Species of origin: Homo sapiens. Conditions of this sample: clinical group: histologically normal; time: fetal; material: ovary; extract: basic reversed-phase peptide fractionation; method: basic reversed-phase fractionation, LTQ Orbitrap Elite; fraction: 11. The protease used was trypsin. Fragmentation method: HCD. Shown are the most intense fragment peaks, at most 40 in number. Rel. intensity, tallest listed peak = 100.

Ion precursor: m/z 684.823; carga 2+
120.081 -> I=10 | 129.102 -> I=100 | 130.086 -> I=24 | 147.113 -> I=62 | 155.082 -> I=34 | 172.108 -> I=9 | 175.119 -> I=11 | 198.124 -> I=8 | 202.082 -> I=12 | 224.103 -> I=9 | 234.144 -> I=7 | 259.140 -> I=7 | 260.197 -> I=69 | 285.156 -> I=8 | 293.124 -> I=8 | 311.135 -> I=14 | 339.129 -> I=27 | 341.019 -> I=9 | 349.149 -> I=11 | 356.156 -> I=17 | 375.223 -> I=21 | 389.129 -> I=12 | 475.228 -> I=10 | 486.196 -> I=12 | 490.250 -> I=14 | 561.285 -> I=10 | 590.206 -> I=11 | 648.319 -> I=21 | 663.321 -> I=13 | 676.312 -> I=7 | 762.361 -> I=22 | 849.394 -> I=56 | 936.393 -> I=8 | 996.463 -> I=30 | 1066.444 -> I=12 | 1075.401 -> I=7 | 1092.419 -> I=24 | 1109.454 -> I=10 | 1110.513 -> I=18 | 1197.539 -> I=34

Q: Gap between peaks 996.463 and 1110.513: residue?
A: The interval measures 114.050 and matches asparagine (N), residue mass 114.043.

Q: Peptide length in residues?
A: Number of residues: 12.

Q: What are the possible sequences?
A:
#1 [+43.0058]-KSNFSNSADDIK (firm)

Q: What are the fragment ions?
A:
ion	m/z
y_1-H2O	129.102
y_2	260.197
y_1	147.113
y_8	849.394
y_11	1197.539
y_9	996.463
y_1-NH3	130.086
b_10-NH3	1092.419
y_7	762.361
y_3	375.223
y_6	648.319
y_10	1110.513
b_3-NH3	356.156
y_4	490.250
internal SADD	389.129
internal SN	202.082
internal SNF	349.149
y_5	561.285
b_10	1109.454
immonium F	120.081
b_1	172.108
b_2	259.140
prec-NH3++	676.312

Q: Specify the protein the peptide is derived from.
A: Chromobox protein homolog 5 (CBX5, P45973), residues 91 to 102.

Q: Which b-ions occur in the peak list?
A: b1, b2 and b10.